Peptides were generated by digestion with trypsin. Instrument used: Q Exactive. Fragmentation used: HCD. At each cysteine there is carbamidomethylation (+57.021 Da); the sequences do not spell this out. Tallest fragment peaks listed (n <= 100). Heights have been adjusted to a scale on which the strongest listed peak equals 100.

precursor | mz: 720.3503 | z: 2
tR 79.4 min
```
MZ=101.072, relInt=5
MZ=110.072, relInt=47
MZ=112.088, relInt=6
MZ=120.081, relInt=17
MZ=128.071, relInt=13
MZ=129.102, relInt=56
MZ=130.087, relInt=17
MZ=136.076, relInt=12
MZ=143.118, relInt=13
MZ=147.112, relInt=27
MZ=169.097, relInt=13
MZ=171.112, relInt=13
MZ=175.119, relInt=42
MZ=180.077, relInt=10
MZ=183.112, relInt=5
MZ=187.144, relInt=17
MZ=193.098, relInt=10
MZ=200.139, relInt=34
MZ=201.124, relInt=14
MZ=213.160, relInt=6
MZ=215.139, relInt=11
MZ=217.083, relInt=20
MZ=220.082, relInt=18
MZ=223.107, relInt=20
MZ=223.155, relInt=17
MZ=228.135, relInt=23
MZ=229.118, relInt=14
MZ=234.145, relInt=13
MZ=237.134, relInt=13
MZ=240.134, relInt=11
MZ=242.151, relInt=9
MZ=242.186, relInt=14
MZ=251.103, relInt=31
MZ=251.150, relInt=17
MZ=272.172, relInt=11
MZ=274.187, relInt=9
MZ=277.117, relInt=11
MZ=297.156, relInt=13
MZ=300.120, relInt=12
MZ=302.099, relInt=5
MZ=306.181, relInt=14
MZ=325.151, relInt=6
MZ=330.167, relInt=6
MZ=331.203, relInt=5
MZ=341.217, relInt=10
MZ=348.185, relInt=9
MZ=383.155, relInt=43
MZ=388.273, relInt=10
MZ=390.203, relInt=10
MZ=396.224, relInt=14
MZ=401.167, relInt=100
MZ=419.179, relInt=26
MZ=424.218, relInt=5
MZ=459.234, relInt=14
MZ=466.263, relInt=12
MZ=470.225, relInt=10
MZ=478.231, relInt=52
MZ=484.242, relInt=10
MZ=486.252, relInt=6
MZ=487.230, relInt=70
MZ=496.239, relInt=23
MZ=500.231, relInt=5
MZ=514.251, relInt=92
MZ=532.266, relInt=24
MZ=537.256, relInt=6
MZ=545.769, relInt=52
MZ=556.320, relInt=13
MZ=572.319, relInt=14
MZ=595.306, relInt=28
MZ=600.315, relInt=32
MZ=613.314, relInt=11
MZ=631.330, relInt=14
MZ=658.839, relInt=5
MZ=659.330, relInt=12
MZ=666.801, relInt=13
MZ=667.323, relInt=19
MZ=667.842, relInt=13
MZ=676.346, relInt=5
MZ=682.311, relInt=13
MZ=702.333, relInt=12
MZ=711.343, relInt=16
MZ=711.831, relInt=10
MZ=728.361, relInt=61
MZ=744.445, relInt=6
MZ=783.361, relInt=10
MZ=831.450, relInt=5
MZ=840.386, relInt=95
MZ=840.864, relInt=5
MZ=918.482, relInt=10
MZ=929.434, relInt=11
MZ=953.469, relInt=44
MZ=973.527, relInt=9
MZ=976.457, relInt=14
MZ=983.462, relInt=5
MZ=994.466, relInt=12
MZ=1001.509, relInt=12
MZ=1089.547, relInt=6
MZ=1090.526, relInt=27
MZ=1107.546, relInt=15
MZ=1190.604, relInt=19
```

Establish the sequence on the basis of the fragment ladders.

Precursor m/z 720.3503, charge 2+, neutral mass 1438.686 Da.

y ladder as read from the C-terminus, with water plus a proton (19.018) as the base:
y1 147.112: +128.094 = K
y2 234.145: +87.033 = S
y3 348.185: +114.040 = N
y 682.311: +334.126 = an open gap
y 783.361: +101.050 = T
y 840.386: +57.025 = G
y 953.469: +113.083 = L/I
y 1090.526: +137.057 = H
From: last y ion; to: whole peptide (MH+); difference: 349.17 = an open gap

b ladder from the N-terminus, baseline proton = 1.007:
b2 251.103: +250.096 = possibly S + Y (order not shown)
b4 487.230: +236.127 = possibly H + V (order not shown)
b5 600.315: +113.085 = L/I
b 929.434: +329.119 = an open gap

Across the two ladders, b 251.103 to the complement of y 1090.526: 99.07 = V
Across the two ladders, b 929.434 to the complement of y 682.311: 171.04 = possibly G + N (order not shown)
Across the two ladders, b 929.434 to the complement of y 348.185: 163.08 = Y

Sequence with mass gaps: [gap 250.096]VHLGT[gap 171.04]YNSK. Leu and Ile weigh the same, so both are written L.

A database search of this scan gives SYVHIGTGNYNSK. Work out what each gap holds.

250.096 = SY (calculated 250.095)
171.04 = GN (calculated 171.064)
Whole peptide: calculated 1438.684 Da, measured 1438.686.

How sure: 0.99
Explained peaks:
147.112  y1+
234.145  y2+
348.185  y3+
682.311  y6+
783.361  y7+
840.386  y8+
953.469  y9+
1090.526  y10+
545.769  y10++
595.306  y11++
251.103  b2+
487.230  b4+
600.315  b5+
929.434  b9+
129.102  y1-H2O+
130.087  y1-NH3+
537.256  y10-NH3++
223.107  a2+
459.234  a4+
572.319  a5+
711.343  parent-H2O++
711.831  parent-NH3++
110.072  immonium H
136.076  immonium Y